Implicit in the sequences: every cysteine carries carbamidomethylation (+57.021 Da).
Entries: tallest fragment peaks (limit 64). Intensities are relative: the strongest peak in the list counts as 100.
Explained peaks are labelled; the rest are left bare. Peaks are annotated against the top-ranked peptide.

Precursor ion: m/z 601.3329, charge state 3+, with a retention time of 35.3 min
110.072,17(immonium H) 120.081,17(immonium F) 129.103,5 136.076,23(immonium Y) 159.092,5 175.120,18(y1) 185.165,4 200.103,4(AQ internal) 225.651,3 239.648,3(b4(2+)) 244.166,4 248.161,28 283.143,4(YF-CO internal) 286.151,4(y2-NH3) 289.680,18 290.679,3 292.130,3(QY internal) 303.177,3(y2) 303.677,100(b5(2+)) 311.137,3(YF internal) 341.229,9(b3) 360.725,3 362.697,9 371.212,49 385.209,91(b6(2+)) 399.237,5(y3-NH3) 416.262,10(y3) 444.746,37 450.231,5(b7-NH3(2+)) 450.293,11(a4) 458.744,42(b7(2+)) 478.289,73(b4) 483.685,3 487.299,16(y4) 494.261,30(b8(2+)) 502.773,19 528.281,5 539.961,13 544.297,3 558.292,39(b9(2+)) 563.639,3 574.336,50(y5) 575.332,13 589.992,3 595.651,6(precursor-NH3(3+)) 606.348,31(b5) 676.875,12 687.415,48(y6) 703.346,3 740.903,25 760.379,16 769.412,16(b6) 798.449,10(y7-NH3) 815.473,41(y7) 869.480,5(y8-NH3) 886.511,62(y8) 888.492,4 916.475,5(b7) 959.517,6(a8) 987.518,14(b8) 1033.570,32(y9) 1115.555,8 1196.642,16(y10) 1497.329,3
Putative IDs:
#1 RIAHQYFAQLSALQR (99%)
Modified residues: none; Bonds covered: 12 of 14; Organism: Homo sapiens; Measured neutral mass: 1800.977 Da

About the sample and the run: Source species: Homo sapiens. Ions fragmented via HCD.